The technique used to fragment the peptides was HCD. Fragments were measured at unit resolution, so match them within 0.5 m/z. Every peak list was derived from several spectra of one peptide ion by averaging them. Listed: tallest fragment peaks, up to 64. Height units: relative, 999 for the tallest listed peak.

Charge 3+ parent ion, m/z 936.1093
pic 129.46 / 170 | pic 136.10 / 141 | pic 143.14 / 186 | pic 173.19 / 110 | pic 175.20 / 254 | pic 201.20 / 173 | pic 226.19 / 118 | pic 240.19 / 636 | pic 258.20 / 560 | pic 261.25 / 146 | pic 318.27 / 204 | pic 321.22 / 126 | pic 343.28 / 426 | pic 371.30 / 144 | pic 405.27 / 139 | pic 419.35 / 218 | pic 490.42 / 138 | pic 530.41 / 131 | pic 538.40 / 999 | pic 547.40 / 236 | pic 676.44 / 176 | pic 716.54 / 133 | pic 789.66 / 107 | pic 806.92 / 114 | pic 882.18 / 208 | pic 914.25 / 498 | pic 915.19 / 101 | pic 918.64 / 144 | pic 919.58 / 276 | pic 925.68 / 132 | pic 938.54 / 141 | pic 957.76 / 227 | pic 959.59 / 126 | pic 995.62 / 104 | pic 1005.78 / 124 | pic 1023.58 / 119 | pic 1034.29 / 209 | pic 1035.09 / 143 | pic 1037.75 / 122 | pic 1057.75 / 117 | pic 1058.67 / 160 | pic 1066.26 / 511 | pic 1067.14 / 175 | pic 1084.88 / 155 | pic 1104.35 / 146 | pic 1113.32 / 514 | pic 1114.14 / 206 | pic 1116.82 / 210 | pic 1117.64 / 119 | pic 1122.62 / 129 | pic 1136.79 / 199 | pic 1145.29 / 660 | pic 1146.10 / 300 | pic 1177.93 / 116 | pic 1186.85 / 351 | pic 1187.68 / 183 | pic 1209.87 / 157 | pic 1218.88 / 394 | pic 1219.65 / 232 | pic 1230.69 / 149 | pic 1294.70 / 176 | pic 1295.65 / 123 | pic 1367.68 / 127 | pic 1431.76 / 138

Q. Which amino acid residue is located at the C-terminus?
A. Lysine, symbol K.

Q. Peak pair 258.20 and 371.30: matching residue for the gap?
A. The gap amounts to 113.10; the matching residue is leucine or isoleucine (L/I) at residue mass 113.08.

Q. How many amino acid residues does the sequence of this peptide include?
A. It has 27 residues.

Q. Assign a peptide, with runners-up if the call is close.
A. LSGLFGTGC(+57.02)SPQGLHGDVSM(+15.99)IEQTGNK, probability 99%

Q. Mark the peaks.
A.
173.19,a2
201.20,b2
240.19,b3-H2O
258.20,b3
261.25,y2
318.27,y3
343.28,a4
371.30,b4
419.35,y4
490.42,a5
547.40,y5
676.44,y6 or b7
716.54,y13(2+)
789.66,y7
914.25,y17(2+)
919.58,y8-NH3
957.76,y18(2+)
1023.58,y9
1037.75,y19(2+)
1066.26,y20(2+) or b21(2+)
1116.82,y21(2+)
1122.62,y10
1145.29,y22(2+)
1218.88,y23(2+)
1294.70,y12
1295.65,y12+i
1431.76,y13

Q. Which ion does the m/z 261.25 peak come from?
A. m/z 261.25 is y2: the last 2 residues (NK), charge 1+.